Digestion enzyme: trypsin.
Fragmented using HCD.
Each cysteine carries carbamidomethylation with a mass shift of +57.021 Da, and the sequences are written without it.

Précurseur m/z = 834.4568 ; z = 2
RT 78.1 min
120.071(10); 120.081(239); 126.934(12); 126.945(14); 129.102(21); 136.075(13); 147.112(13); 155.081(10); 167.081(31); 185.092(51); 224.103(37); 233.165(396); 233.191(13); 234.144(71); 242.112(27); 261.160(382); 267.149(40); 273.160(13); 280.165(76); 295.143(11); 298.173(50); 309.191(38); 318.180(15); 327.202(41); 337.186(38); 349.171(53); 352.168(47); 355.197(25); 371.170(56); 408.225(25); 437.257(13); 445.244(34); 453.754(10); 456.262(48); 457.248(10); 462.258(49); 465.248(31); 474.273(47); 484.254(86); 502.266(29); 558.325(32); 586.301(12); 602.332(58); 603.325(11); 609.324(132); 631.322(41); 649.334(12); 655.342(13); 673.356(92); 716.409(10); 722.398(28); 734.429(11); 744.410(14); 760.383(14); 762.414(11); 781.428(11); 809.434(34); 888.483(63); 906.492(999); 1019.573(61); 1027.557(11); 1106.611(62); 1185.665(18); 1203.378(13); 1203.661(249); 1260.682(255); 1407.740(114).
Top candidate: IFFGPSIPSIFLDSK
P(correct): 99%
Mods: none
Molecular formula: C82H122N16O21
Precursor mass error: +1.2 ppm
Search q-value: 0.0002
Neutral mass: 1666.899 Da
Stretches of unproven order: I1-F2
Identified fragments: immonium F at 120.081 | y1-H2O at 129.102 | y1 at 147.112 | internal GP at 155.081 | internal PS-H2O at 167.081 | internal PS at 185.092 | internal GPS-H2O at 224.103 | a2 at 233.165 | y2 at 234.144 | internal GPS at 242.112 | b2 at 261.160 | internal FF-CO at 267.149 | internal PSI-H2O at 280.165 | internal FF at 295.143 | internal PSI at 298.173 | y3 at 349.171 | internal FFG at 352.168 | internal GPSI at 355.197 | b3 at 408.225 | a4 at 437.257 | internal PSIF at 445.244 | y8^2 at 453.754 | y4 at 462.258 | b4 at 465.248 | internal PSIFL at 558.325 | y11^2 at 602.332 | y5 at 609.324 | b6-H2O at 631.322 | b6 at 649.334 | internal PSIFLD at 673.356 | y6 at 722.398 | b7-H2O at 744.410 | b7 at 762.414 | y7 at 809.434 | y8-H2O at 888.483 | y8 at 906.492 | y9 at 1019.573 | y10 at 1106.611 | y11-H2O at 1185.665 | y11 at 1203.661 | y12 at 1260.682 | y13 at 1407.740